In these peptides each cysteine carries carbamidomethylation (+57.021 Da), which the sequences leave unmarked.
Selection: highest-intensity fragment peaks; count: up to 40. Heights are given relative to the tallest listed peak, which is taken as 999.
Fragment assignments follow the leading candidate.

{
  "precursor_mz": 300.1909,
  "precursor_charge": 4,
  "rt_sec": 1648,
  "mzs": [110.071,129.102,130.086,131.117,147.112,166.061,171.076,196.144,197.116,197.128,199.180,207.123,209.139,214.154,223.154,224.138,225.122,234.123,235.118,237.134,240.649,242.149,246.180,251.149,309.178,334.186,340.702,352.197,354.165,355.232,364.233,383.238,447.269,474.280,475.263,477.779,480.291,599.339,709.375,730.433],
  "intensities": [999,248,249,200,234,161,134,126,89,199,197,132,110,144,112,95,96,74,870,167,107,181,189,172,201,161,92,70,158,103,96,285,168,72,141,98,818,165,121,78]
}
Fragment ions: 147.112 y1, 246.180 y2, 383.238 y3, 480.291 y4, 240.649 y4++, 309.178 y5++, 730.433 y6, 355.232 b3, 129.102 y1-H2O, 130.086 y1-NH3, 477.779 y8-NH3++, 199.180 a2, 207.123 HP-CO internal, 209.139 HV-CO internal, 214.154 LQ-CO internal, 223.154 LH-CO internal, 235.118 HP internal, 237.134 HV internal, 242.149 LQ internal, 251.149 LH internal, 334.186 PHV internal, 364.233 LLH internal, 110.071 H immonium
First choice: ILQLLHPHVK
Confidence: high, 95%
Other contenders: nothing close
Formula: C57H96N16O12 | Calculated mass: 1196.7394 Da | Mass error: -4.1 ppm | Intensity explained: 73% | Source protein: Microprocessor complex subunit DGCR8 (DGCR8, Q8WYQ5) | Position in protein: 680-689 | Taxon: Homo sapiens | Observed mass: 1196.734 Da

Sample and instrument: Sample: Homo sapiens. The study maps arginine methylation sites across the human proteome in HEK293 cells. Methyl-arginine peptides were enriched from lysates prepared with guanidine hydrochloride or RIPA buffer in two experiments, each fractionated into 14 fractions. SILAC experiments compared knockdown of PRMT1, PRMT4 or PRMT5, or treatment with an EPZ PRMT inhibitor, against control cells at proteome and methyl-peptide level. The sample: strain: HEK293; material: cells; extract: total proteome; method: SILAC labelling; fraction: 13. Proteins were proteolysed with trypsin. Precursors were fragmented using HCD.